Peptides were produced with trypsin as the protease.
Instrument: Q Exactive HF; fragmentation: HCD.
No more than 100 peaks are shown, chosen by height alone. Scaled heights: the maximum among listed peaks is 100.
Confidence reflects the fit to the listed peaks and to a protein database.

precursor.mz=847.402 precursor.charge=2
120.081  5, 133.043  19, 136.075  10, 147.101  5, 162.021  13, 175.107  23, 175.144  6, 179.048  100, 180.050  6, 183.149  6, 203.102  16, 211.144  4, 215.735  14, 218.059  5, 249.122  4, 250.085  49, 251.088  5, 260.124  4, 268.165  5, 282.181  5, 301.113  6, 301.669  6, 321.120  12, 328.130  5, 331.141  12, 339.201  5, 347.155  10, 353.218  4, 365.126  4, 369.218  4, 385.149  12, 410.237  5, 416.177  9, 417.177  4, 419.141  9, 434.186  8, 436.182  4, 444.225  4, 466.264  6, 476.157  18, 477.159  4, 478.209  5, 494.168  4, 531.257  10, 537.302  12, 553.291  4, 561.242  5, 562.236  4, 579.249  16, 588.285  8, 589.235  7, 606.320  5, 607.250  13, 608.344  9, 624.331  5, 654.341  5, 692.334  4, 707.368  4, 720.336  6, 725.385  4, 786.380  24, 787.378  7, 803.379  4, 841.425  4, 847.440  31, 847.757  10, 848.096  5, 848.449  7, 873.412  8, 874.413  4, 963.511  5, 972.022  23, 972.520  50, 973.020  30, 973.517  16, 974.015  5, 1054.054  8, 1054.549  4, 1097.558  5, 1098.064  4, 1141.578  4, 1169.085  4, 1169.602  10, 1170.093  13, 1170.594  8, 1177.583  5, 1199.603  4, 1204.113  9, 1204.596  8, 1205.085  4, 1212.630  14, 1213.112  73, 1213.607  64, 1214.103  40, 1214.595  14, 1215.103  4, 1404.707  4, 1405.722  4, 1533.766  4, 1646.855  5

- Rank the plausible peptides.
  EFC[Carbamidomethyl]GLITSPTGPLAAC[Carbamidomethyl] (prob. 99%)

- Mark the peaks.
  imm(F): 120.081
imm(C(cam)): 133.043
y1: 179.048
y1 M+1: 180.050
a2: 249.122
y2: 250.085
y2 M+1: 251.088
int GPL: 268.165
int PLA: 282.181
y3: 321.120
int C[Carbamidomethyl]GL: 331.141
int GPLA: 339.201
int PLAA: 353.218
int FC[Carbamidomethyl]G: 365.126
b3-H2O: 419.141
int C[Carbamidomethyl]GLI: 444.225
int PTGPL: 466.264
b4-H2O: 476.157
b4-H2O M+1: 477.159
int FC[Carbamidomethyl]GL: 478.209
b4: 494.168
y5: 531.257
int PTGPLA: 537.302
y6: 588.285
b5-H2O: 589.235
b5: 607.250
b6: 720.336
y8: 786.380
y8 M+1: 787.378
b7-H2O: 803.379
y9: 873.412
y9 M+1: 874.413

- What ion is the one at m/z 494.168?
  At m/z 494.168 the ion is b4, which denotes the first 4 residues (EFCG), charge 1+.